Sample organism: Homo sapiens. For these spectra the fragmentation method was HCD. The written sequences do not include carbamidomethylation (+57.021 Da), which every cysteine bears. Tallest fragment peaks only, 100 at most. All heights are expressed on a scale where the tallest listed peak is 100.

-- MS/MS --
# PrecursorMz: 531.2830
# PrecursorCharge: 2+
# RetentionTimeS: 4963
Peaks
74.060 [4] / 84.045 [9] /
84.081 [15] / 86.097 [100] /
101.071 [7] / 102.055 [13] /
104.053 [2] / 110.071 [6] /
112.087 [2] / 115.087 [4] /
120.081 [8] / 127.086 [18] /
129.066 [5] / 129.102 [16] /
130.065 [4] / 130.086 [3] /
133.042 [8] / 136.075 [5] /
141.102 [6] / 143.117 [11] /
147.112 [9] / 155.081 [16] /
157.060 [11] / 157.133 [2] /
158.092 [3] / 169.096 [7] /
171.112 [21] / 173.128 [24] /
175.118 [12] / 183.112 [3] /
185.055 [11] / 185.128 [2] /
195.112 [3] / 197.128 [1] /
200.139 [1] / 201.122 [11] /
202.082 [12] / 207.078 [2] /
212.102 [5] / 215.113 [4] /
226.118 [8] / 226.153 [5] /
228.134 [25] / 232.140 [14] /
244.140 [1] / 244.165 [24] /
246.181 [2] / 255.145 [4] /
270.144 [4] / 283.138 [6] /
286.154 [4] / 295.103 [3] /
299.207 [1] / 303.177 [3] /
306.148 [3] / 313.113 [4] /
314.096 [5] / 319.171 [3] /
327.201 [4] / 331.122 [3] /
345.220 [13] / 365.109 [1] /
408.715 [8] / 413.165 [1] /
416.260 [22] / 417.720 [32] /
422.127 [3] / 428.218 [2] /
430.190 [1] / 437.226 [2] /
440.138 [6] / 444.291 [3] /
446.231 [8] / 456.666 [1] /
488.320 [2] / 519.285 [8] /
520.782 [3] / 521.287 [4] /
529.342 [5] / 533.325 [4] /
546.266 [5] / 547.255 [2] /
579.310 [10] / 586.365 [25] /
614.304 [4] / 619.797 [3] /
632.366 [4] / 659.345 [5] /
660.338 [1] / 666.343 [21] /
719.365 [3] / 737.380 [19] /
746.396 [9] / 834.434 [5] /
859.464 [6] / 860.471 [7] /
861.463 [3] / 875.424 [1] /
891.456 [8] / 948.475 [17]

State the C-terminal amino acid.
Lysine (K)

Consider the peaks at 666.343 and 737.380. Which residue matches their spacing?
The two peaks differ by 71.037; this matches alanine (A), residue mass 71.037.

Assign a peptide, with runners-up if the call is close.
LGGPASSFTPK (confidence 99%)

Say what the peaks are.
imm. T (74.060); imm. K-NH3 (84.081); imm. L/I (86.097); imm. F (120.081); int GP-CO (127.086); y1-H2O (129.102); y1-NH3 (130.086); int PA-CO (141.102); a2 (143.117); y1 (147.112); int GP (155.081); int PA (169.096); b2 (171.112); a3 (200.139); int GGP (212.102); int GPA (226.118); y2-H2O (226.153); b3 (228.134); y2 (244.165); int GGPA (283.138); y3-H2O (327.201); y8-H2O^2 (408.715); y8^2 (417.720); y9-H2O^2 (437.226); y9^2 (446.231); y5 (579.310); y6 (666.343); y7-H2O (719.365); y7 (737.380); y8 (834.434); y9 (891.456); y10 (948.475)

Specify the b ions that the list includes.
b2 and b3.

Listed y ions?
y1, y2, y5, y6, y7, y8, y9 and y10.

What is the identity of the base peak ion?
The peak at m/z 86.097 belongs to imm. L/I, i.e. the immonium ion of leucine or isoleucine.

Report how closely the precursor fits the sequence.
The expected m/z is 531.2849, making the error -3.6 ppm.